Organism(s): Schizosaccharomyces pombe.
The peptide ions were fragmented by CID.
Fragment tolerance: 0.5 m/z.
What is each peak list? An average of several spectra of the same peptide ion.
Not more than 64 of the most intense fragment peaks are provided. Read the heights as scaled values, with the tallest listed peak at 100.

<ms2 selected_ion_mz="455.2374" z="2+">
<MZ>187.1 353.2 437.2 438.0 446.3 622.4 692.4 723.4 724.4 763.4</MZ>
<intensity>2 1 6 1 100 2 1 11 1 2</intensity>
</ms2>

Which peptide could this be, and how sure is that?
GETYQLAK [very strong, 99%]

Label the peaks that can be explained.
| m/z | ion |
|---|---|
| 187.1 | b2 |
| 446.3 | precursor-H2O²⁺ |
| 622.4 | y5 |
| 692.4 | b6 |
| 723.4 | y6 |
| 724.4 | y6 M+1 |
| 763.4 | b7 |